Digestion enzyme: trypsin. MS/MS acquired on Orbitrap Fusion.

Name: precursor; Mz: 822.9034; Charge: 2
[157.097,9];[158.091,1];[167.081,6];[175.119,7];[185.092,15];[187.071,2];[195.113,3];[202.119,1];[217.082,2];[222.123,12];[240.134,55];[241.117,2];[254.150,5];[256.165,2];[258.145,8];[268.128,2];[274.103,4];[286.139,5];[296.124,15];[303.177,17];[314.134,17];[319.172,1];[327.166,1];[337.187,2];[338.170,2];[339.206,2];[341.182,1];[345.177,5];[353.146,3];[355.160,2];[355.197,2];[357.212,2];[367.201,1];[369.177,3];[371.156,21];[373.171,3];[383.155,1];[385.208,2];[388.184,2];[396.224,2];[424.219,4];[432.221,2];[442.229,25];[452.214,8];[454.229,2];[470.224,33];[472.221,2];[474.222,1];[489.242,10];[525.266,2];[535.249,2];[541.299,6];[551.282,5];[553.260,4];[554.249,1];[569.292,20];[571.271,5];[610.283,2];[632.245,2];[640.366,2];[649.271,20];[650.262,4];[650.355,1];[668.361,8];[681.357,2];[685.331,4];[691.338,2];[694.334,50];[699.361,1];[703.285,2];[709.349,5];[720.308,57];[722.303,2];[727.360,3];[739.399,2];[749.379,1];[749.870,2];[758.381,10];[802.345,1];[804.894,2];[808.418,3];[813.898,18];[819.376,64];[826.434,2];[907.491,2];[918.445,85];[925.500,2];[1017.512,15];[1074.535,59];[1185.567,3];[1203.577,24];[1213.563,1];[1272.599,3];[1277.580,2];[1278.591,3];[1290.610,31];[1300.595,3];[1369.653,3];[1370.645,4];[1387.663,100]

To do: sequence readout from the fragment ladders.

Precursor: m/z 822.9034; charge: 2+; neutral mass: 1643.792 Da.

The y ladder begins at 19.018 (water plus a proton) and is read from the C-terminus:
y1 175.119: +156.101 = R
y? 303.177: +128.058 = tentatively Q, or A + G, order unknown
y? 432.221: +129.044 = E
y? 489.242: +57.021 = G
y? 649.271: +160.029 = C(+57.02)
y? 720.308: +71.037 = A
y? 819.376: +99.068 = V
y? 918.445: +99.069 = V
y? 1017.512: +99.067 = V
y? 1074.535: +57.023 = G
y? 1203.577: +129.042 = E
y? 1290.610: +87.033 = S
y? 1387.663: +97.053 = P
MH+ - last y ion: 257.14 = tentatively E + K, or R + T, order unknown

The b ions, taken from the N-terminus, build up from a proton (1.007):
b2 258.145: +257.138 = tentatively E + K, or R + T, order unknown
b3 355.197: +97.052 = P
b4 442.229: +87.032 = S
b5 571.271: +129.042 = E
b? 727.360: +156.089 = tentatively R, or G + V, order unknown
b? 826.434: +99.074 = V
b? 925.500: +99.066 = V

Together the steps give [257.138 Da]PSEGVVVAC[Carbamidomethyl]GE[128.058 Da]R, with each open stretch written as its mass.

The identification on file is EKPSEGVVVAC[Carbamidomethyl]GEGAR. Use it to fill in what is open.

257.138 Da is EK, whose residues add up to 257.138.
128.058 Da is GA, whose residues add up to 128.059.
Its calculated mass is 1643.794 Da, and the precursor gives 1643.792.

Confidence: very high
Assigned peaks:
157.097 → internal GV
158.091 → y1-NH3+
167.081 → internal PS-H2O
175.119 → y1+
185.092 → internal PS
187.071 → internal EG
217.082 → internal SE
240.134 → b2-H2O+
241.117 → b2-NH3+
256.165 → internal GVV
258.145 → b2+
268.128 → internal EGV-H2O
274.103 → internal SEG
286.139 → internal EGV
296.124 → internal PSE-H2O
303.177 → y3+
314.134 → internal PSE
337.187 → b3-H2O+
338.170 → b3-NH3+
355.197 → b3+
371.156 → internal PSEG
373.171 → internal SEGV
385.208 → internal EGVV
424.219 → b4-H2O+
432.221 → y4+
442.229 → b4+
470.224 → internal PSEGV
489.242 → y5+
553.260 → b5-H2O+
554.249 → b5-NH3+
569.292 → internal PSEGVV
571.271 → b5+
610.283 → b6-H2O+
632.245 → y6-NH3+
649.271 → y6+
685.331 → y14-H2O++
694.334 → y14++
703.285 → y7-NH3+
709.349 → b7-H2O+
720.308 → y7+
727.360 → b7+
749.379 → y15-H2O++
749.870 → y15-NH3++
758.381 → y15++
802.345 → y8-NH3+
808.418 → b8-H2O+
813.898 → prec-H2O++
819.376 → y8+
826.434 → b8+
907.491 → b9-H2O+
918.445 → y9+
925.500 → b9+
1017.512 → y10+
1074.535 → y11+
1185.567 → y12-H2O+
1203.577 → y12+
1272.599 → y13-H2O+
1290.610 → y13+
1369.653 → y14-H2O+
1370.645 → y14-NH3+
1387.663 → y14+